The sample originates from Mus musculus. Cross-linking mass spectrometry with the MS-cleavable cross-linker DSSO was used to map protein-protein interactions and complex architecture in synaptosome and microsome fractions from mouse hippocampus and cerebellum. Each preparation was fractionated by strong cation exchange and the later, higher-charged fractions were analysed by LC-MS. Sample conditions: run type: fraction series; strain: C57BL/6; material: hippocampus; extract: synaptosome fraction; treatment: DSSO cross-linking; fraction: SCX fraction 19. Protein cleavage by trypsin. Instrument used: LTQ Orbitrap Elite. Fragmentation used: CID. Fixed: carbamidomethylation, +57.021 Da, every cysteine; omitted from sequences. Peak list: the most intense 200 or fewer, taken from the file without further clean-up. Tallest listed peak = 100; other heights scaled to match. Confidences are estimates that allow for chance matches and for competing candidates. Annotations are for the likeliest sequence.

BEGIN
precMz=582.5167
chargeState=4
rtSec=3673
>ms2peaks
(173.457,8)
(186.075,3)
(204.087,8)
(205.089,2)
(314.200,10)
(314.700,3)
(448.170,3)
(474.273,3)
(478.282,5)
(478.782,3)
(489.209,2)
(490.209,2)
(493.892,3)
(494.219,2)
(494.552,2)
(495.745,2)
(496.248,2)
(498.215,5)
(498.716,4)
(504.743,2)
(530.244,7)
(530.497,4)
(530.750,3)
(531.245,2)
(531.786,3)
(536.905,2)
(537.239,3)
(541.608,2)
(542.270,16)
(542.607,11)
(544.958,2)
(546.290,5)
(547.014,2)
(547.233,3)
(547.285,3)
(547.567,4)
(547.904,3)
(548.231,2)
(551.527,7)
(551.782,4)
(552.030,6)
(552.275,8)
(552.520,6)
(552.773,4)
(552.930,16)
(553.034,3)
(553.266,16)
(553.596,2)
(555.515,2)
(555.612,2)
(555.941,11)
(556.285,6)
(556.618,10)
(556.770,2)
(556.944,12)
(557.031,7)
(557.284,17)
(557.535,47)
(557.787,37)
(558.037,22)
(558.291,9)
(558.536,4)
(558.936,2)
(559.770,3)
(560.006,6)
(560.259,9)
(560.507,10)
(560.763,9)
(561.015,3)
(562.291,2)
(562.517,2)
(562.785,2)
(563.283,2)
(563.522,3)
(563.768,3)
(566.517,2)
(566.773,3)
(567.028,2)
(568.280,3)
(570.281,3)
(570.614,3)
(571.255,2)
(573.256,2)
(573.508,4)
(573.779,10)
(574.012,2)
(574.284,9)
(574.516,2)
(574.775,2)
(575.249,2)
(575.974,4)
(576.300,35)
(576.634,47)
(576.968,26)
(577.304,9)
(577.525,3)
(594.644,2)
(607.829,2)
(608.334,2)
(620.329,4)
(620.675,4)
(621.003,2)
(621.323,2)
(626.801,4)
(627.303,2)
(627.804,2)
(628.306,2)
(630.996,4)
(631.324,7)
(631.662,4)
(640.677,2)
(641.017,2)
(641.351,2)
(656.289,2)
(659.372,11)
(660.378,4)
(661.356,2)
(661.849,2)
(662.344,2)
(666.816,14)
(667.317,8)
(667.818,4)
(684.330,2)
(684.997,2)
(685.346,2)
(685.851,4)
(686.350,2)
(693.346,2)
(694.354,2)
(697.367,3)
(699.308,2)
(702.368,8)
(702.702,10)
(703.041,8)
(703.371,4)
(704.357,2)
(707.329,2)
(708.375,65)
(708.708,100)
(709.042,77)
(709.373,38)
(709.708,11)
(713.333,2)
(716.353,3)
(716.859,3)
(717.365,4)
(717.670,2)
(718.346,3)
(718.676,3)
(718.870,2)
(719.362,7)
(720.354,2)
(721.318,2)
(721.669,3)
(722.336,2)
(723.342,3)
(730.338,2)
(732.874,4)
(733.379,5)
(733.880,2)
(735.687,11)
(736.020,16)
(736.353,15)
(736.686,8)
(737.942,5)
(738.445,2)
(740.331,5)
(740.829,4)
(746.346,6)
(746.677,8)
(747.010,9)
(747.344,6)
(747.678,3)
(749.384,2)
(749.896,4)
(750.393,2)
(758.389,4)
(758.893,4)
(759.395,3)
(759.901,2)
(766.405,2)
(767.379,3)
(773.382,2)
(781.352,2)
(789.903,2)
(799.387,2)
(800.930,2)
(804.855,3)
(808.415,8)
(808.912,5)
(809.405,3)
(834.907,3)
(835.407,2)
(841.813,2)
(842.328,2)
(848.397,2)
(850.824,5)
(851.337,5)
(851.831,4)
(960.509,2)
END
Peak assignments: 314.20 -> y5(2+), 573.78 -> y10(2+), 666.82 -> y12(2+), 740.33 -> y13(2+), 493.89 -> y13(3+), 804.86 -> y14(2+), 536.91 -> y14(3+), 575.25 -> y15(3+), 848.40 -> b7, 498.22 -> b8(2+), 850.82 -> b15(2+), 489.21 -> b8-18(2+), 841.81 -> b15-18(2+), 842.33 -> b15-17(2+), 566.52 -> prec-64(4+), 314.70 -> y5(2+) iso1, 498.72 -> b8(2+) iso1, 537.24 -> y14(3+) iso1, 566.77 -> prec-64(4+) iso1, 567.03 -> prec-64(4+) iso2, 574.28 -> y10(2+) iso1, 667.32 -> y12(2+) iso1, 667.82 -> y12(2+) iso2, 740.83 -> y13(2+) iso1
Assignment: VRGQYDEM[Oxidation]GESMADDPRNLK (0.85); something else (0.15)
Explained intensity: 8%; Backbone bonds with an ion: 6 of 19; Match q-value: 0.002; Protein's organism: Mus musculus; Residues the ladder does not order: V1-Y5, G9-E10, S11-D15, P16-K20